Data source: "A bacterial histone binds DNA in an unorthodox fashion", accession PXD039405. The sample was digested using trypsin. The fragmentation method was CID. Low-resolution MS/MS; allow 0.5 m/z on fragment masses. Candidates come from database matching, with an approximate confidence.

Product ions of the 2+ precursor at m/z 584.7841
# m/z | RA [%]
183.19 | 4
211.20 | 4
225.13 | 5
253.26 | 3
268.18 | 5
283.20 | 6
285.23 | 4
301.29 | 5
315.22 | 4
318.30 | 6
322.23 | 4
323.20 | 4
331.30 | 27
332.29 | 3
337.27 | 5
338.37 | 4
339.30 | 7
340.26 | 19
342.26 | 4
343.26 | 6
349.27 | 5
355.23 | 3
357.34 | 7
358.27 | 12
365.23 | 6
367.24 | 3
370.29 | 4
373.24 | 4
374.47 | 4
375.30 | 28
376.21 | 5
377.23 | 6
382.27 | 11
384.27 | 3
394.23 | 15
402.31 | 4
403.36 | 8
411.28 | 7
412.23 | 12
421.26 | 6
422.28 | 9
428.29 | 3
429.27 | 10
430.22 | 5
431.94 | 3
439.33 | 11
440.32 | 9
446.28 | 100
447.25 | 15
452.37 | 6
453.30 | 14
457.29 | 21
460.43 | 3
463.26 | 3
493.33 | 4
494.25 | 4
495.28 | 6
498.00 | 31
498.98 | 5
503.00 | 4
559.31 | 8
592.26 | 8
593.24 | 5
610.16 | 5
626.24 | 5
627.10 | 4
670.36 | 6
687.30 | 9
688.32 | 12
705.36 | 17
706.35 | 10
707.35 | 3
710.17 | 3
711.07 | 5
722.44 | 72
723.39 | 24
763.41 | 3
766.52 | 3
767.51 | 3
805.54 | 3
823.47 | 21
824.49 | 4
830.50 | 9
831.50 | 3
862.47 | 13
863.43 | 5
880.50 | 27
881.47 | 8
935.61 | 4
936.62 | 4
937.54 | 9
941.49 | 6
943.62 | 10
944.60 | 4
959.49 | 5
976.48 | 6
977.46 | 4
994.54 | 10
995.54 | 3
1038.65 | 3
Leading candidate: SSNGTYLN[Deamidated]GVR
Estimated probability: 95%
Modified residues: deamidation on N8; Molecular formula: C48H77N15O19; Intensity explained: 46%; Backbone bonds with an ion: 7 of 10; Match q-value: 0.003; Protein match: FHA domain-containing protein (B9G79_15965, A0A1Z3NBY4); Taxon: Bdellovibrio bacteriovorus; Measured neutral mass: 1167.554 Da; Order not fixed by the main ion series: G9-R11
Peak annotations: {"y3": 331.30, "y7-18^2+": 403.36, "y7^2+": 412.23, "y4-18": 428.29, "b5-18 or y4-17": 429.27, "y4": 446.28, "b5": 447.25, "y9^2+": 498.00, "y5": 559.31, "b6-18": 592.26, "b7-18 or y6-17": 705.36, "y6": 722.44, "b7": 723.39, "y7-18": 805.54, "y7": 823.47, "y7 13C": 824.49, "y8-18": 862.47, "y8": 880.50, "y8 13C": 881.47, "y9 or b10": 994.54}